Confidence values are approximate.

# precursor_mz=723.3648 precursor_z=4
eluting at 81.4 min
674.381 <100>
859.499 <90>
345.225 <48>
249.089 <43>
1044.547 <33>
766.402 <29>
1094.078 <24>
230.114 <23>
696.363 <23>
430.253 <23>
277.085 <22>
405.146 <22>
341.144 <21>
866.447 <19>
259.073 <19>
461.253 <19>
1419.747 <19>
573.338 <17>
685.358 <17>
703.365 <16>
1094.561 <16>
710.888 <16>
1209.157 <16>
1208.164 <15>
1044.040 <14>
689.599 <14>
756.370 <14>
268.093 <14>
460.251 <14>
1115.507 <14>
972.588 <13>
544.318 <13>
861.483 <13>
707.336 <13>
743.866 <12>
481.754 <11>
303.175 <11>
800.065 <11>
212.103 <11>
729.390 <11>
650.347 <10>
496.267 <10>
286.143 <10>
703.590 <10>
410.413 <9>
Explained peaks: 345.225 [y3], 460.251 [y4], 573.338 [y5], 674.381 [y6], 859.499 [y7], 430.253 [y7 2+], 972.588 [y8], 1419.747 [y12], 1044.040 [y18 2+], 696.363 [y18 3+], 729.390 [y19 3+], 277.085 [b2], 405.146 [b3], 259.073 [b2-H2O], 341.144 [b3-CH4SO], 249.089 [a2], 212.103 [internal TQ-H2O], 230.114 [internal TQ], 1044.547 [y18 2+ isotope]
Best match: M[Oxidation]EQATQVVERPADGFENIK[Carbamidomethyl]TIDVAR
P(correct): 40%
Precursor neutral mass: 2889.430 Da

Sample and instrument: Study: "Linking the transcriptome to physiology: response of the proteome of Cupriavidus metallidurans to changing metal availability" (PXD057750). Origin (species): Cupriavidus metallidurans CH34. Experimental condition: medium: Tris-buffered mineral salt medium with sodium gluconate. Peptides were produced with trypsin as the protease. Setup: Orbitrap Exploris 480, HCD.